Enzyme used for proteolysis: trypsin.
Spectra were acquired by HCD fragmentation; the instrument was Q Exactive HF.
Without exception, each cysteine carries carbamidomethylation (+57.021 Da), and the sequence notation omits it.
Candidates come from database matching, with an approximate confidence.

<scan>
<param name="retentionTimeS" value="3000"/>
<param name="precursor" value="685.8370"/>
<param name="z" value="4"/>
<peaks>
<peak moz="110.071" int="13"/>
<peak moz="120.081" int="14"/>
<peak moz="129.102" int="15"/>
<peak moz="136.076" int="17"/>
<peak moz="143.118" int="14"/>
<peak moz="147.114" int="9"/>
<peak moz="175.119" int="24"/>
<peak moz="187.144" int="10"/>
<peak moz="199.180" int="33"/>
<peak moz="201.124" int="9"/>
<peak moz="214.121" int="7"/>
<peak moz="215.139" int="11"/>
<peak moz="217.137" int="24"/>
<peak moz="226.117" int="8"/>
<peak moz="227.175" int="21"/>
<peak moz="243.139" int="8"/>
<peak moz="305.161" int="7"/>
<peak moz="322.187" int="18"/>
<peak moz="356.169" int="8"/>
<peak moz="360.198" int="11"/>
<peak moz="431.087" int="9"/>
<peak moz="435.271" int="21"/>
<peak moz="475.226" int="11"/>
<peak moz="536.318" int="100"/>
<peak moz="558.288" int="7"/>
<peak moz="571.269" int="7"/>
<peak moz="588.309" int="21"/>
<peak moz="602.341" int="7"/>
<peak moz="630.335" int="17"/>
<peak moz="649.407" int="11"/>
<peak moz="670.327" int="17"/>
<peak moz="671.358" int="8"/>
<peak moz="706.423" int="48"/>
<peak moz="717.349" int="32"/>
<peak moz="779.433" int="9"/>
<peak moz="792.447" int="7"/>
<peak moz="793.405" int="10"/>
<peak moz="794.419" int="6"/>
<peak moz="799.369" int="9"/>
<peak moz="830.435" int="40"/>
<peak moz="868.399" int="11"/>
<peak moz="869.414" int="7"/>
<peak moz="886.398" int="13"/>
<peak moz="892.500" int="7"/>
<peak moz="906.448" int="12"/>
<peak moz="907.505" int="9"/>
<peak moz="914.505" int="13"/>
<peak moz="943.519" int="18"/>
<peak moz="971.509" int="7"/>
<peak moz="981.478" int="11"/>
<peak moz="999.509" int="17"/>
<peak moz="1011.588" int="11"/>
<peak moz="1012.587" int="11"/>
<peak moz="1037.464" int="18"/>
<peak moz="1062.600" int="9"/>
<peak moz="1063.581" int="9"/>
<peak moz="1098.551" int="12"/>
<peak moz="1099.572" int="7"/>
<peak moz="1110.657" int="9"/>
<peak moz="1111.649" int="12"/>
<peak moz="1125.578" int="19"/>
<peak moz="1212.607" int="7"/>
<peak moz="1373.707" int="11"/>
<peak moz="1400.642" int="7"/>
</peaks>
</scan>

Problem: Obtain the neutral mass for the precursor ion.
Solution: Subtract 1.00728 from the m/z and multiply the result by 4: 2739.319 Da.

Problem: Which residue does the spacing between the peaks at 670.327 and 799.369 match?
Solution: gap=129.042; residue=glutamate (E); residue mass=129.043

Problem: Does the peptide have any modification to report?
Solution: None.

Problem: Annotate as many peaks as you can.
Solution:
- 536.318: y4
- 706.423: y6
- 175.119: y1
- 435.271: y3
- 322.187: y2
- 1037.464: b19-H2O++
- 670.327: b6
- 136.076: immonium Y
- 999.509: b9
- 120.081: immonium F
- 886.398: b8
- 110.071: immonium H
- 1098.551: b10
- 868.399: b8-H2O
- 981.478: b9-H2O
- 215.139: internal IT
- 649.407: y5
- 187.144: internal IT-CO
- 201.124: internal SL
- 799.369: b7
- 356.169: b3
- 571.269: b5
- 214.121: internal NV
- 1212.607: b11
- 1400.642: y12
- 892.500: y8
- 305.161: y2-NH3

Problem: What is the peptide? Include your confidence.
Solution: FAHTNVESLVNKYDDDGEGITLFR, confident

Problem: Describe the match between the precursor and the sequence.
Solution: The m/z calculates to 685.8358, so the error is +1.8 ppm.

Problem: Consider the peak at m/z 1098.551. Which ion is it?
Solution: Ion b10 is the peak at m/z 1098.551: the first 10 residues (FAHTNVESLV), charge 1+.